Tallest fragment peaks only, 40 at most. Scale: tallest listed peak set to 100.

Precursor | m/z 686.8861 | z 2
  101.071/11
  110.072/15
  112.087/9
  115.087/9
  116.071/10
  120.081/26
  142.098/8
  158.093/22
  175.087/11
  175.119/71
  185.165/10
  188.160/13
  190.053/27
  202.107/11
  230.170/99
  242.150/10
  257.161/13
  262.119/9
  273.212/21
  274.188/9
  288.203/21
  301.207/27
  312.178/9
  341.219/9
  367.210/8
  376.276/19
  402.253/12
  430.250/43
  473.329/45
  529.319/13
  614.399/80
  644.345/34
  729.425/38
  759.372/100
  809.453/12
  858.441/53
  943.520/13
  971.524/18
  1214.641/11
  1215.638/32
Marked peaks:
- y1 +R, 175.119
- y2 +V, 274.188
- y5 +VIQ, 614.399
- y6 +D, 729.425
- y8 +VD, 943.520
- b1 +(tmt)-A, 301.207
- b2 +E, 430.250
- b3 +V, 529.319
- b4 +D, 644.345
- b5 +D, 759.372
- b6 +V, 858.441
- b7 +I, 971.524
- y1-NH3, 158.093
- y2-NH3, 257.161
- a1, 273.212
- internal IQ, 242.150
- internal VIQ, 341.219
- Q immonium, 101.071
- R-NH3 immonium, 112.087
- intact tag, 230.170
Sequences that fit:
* (tmt)-AEVDDVIQVR 99%
Formula: C56[13C]4H102N15[15N]O20 | Calculated monoisotopic mass: 1371.7561 Da | Source protein: Coagulation factor V (F5, O88783) | Protein's organism: Mus musculus | Observed mass: 1371.758 Da | Residues the ladder does not order: none

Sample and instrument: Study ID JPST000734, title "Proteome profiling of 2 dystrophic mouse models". Source organism: Mus musculus. Sample conditions: strain: C57BL/6 background; material: tibialis anterior muscle; health: mixed: healthy and Duchenne muscular dystrophy models; multiplexed genotypes: wild type, mdx, mdx52 (3 mice each); fraction: IEF fraction 17. The proteins were cleaved with trypsin. Acquisition: HCD on Q Exactive.